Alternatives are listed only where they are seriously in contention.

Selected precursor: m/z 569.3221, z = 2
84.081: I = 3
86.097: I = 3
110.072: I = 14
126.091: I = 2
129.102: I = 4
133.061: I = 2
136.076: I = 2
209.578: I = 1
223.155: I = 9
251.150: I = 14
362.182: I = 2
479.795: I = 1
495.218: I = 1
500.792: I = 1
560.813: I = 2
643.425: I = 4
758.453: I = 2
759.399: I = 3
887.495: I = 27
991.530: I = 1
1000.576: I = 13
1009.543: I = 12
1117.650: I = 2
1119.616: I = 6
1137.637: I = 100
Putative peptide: HLEDIVRQK - very high
Mods: none
Monoisotopic mass: 1136.6302 Da
Backbone bonds with an ion: 5 of 8
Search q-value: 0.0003
Source protein: E3 ubiquitin-protein ligase TRIP12 (TRIP12, Q14669)
Location: 1751-1759
Organism: Homo sapiens
Order not fixed by the main ion series: I5-Q8
Identified fragments: [(643.43, "y_5"), (758.45, "y_6"), (887.50, "y_7"), (1000.58, "y_8"), (500.79, "y_8++"), (251.15, "b_2"), (495.22, "b_4"), (991.53, "b_8"), (129.10, "y_1-H2O"), (362.18, "b_3-H2O"), (223.16, "a_2"), (560.81, "p-NH3++"), (1137.64, "p"), (84.08, "Imm-K-NH3"), (86.10, "Imm-L/I"), (110.07, "Imm-H")]

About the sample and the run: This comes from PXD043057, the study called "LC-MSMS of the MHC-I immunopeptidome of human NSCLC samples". The sample is from Homo sapiens. Sample details: material: lung tumor tissue; clinical group: non-small cell lung carcinoma; extract: MHC class I immunoprecipitation (W6/32), eluted peptides. No protease step here; the peptides were measured undigested. These spectra were measured on orbitrap.